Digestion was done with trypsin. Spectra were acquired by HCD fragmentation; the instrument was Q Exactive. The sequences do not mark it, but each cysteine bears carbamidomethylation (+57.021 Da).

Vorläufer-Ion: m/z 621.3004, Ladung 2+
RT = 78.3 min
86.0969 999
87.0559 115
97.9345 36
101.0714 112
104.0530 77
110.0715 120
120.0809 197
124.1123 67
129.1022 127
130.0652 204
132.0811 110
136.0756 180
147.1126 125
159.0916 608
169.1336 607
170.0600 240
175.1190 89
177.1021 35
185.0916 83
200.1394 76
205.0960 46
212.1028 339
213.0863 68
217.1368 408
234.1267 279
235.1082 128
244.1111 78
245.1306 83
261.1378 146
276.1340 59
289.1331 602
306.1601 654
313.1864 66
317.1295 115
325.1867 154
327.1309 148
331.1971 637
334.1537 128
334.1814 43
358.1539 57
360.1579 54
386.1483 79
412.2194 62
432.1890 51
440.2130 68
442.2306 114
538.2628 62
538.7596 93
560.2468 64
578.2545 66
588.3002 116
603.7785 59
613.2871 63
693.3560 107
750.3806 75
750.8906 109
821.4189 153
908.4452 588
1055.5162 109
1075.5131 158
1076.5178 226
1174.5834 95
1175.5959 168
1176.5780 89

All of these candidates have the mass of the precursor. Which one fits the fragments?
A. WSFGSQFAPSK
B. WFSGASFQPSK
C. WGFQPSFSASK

Candidate B, WFSGASFQPSK. b and y ions with a match: 4 for A, 7 for B and 3 for C.

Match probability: 99%
Fragment assignments: [(306.16, "a2"), (331.20, "y3"), (159.09, "imm W"), (908.45, "y9"), (120.08, "imm F"), (821.42, "y8"), (334.15, "b2"), (129.10, "y1-H2O"), (147.11, "y1"), (442.23, "y4-NH3"), (101.07, "imm Q"), (1055.52, "y10"), (693.36, "y6"), (313.19, "y3-H2O")]